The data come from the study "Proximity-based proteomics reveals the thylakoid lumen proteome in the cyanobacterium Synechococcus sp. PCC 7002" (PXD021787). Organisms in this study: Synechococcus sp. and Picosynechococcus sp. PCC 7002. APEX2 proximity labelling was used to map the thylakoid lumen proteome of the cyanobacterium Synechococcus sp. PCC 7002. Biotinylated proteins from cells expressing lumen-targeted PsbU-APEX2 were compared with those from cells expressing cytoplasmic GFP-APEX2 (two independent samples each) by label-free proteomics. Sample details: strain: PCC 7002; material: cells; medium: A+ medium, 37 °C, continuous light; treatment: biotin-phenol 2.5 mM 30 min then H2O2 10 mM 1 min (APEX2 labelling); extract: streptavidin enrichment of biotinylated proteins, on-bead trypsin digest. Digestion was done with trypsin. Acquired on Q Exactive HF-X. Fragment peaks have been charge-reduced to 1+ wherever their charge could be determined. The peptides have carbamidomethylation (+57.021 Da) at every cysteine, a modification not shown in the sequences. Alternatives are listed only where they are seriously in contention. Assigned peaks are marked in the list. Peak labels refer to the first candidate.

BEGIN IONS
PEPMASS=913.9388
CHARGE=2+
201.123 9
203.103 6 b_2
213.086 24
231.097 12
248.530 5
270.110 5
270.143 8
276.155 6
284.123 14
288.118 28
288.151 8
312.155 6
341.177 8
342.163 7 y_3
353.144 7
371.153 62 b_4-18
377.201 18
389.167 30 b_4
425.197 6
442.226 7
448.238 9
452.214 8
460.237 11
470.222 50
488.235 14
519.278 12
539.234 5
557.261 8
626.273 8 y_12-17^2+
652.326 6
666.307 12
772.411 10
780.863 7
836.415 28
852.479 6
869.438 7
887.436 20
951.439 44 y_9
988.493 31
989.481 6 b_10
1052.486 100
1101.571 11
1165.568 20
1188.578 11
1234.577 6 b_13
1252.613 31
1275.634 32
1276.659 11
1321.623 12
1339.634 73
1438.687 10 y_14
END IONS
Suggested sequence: TTDAIGGIM[+15.9949]ISASHNPPE - tentative, 40%
Measured neutral mass: 1825.863 Da